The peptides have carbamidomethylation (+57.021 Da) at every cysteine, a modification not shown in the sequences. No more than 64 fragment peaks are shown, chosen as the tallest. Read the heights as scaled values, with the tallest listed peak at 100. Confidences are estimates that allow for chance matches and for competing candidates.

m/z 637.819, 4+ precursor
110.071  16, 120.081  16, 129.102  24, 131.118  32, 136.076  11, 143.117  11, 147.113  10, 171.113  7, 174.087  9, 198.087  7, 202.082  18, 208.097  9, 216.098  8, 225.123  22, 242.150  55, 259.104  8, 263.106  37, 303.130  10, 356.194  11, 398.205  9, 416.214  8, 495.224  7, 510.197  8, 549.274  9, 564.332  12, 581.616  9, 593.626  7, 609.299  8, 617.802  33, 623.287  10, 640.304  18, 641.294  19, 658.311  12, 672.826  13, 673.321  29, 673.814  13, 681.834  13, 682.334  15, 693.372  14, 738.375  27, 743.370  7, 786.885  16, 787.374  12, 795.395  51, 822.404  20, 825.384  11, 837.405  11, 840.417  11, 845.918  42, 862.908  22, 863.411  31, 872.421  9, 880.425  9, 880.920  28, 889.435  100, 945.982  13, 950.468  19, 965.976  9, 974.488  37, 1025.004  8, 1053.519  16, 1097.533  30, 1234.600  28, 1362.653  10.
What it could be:
- LQNSGTGLSTNLQHFQEENFRK, 99%
Mods: none | Formula: C109H170N34O37 | Theoretical neutral mass: 2547.2466 Da | Explained intensity: 79% | Observed mass: 2547.247 Da
Peaks accounted for:
- y1, 147.113
- y4, 564.332
- y5, 693.372
- y6, 822.404
- y7, 950.468
- y8, 1097.533
- y8++, 549.274
- y9, 1234.600
- y9++, 617.802
- y10, 1362.653
- y10++, 681.834
- y11++, 738.375
- y12++, 795.395
- y13++, 845.918
- y14++, 889.435
- y15++, 945.982
- y16++, 974.488
- y17++, 1025.004
- y18++, 1053.519
- b2, 242.150
- b3, 356.194
- b7, 658.311
- y1-H2O, 129.102
- y9-NH3++, 609.299
- y10-H2O++, 672.826
- y10-NH3++, 673.321
- y12-NH3++, 786.885
- y13-NH3++, 837.405
- y14-H2O++, 880.425
- y14-NH3++, 880.920
- y16-NH3++, 965.976
- b2-NH3, 225.123
- b7-H2O, 640.304
- b7-NH3, 641.294
- b9-H2O, 840.417
- GL-CO internal, 143.117
- GL internal, 171.113
- NS-CO internal, 174.087
- TN-H2O internal, 198.087
- NS internal, 202.082
- TN internal, 216.098
- NSG internal, 259.104
- STN internal, 303.130
- LSTN internal, 416.214
- immonium H, 110.071
- immonium F, 120.081
- y10++ M+1, 682.334

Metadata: Sample conditions: run type: standard. MS2 fragmentation method: HCD. Material: synthetic peptides.